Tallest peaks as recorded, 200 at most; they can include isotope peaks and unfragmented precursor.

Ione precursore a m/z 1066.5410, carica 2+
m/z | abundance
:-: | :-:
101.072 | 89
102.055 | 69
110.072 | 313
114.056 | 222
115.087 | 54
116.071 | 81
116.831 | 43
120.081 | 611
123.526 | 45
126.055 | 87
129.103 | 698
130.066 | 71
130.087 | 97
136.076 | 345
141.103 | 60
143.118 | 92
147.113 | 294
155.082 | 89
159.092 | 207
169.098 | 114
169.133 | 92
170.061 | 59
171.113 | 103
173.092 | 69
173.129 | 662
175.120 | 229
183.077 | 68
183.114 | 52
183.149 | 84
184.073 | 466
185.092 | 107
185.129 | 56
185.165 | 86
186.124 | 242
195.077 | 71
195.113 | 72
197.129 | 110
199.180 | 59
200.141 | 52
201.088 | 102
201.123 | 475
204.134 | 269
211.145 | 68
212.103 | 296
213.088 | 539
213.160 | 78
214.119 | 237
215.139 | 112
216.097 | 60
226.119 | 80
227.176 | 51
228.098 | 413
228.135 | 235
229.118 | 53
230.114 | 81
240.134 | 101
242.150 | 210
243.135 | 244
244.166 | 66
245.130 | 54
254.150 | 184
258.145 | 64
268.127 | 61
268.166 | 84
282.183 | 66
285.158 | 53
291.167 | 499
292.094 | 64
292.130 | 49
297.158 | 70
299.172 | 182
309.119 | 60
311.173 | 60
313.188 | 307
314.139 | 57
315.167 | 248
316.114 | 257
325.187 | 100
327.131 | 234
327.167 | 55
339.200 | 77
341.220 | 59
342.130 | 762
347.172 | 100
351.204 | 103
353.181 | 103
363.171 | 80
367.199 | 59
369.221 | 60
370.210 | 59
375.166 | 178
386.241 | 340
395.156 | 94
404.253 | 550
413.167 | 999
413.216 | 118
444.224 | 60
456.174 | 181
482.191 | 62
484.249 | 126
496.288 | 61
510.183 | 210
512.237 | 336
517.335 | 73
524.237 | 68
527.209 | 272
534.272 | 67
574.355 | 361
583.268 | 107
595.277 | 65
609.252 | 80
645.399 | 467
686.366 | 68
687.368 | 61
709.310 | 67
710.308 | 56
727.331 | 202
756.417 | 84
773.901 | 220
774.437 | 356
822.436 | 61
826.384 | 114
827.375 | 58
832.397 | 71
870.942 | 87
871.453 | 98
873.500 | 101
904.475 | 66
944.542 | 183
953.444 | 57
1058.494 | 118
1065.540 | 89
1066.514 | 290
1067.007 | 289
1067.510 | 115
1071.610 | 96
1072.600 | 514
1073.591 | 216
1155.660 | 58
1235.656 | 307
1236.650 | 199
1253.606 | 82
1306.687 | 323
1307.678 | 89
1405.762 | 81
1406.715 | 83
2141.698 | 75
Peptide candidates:
* SINPDEAVAYGAAVQ[Deamidated]AGILSGK (0.99)
Modifications: deamidation on Q15
Mass error: -5.8 ppm
Explained intensity: 49%
Protein: non-chaperonin molecular chaperone ATPase (hsp70-2, Q7RW06)
Residues: 337-358
Protein's organism: Neurospora crassa
Residues whose order the peaks leave open: S1-I2, P4-A7, G11-A12
Labelled peaks:
ion	m/z
y1	147.113
y2	204.134
y3	291.167
y4	404.253
y5	517.335
y6	574.355
y7	645.399
y8	774.437
y9	873.500
y10	944.542
y12	1072.600
y13	1235.656
y14	1306.687
y15	1405.762
b2	201.123
b3	315.167
b7	727.331
b8	826.384
y1-H2O	129.103
y1-NH3	130.087
y2-H2O	186.124
y4-H2O	386.241
y8-H2O	756.417
b2-H2O	183.114
b3-H2O	297.158
b7-H2O	709.310
a2	173.129
LSG-H2O internal	240.134
AVA internal	242.150
LSG internal	258.145
AYG internal	292.130
GAAV internal	299.172
DEA internal	316.114
INP internal	325.187
NPD internal	327.131
PDE internal	342.130
PDEA internal	413.167
NPDE internal	456.174
PDEAV internal	512.237
immonium E	102.055
immonium Y	136.076
b7-H2O M+1	710.308
y13 M+1	1236.650

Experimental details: The origin of the sample is Neurospora crassa. The sample: strain: FGSC 2489; genotype: wild type; medium: Vogel's salts, pre-grown on 2% sucrose; treatment: D-galacturonic acid + L-rhamnose; dose: 1 mM each; time: 2 minute. For digestion, trypsin was used. MS instrument: Q Exactive.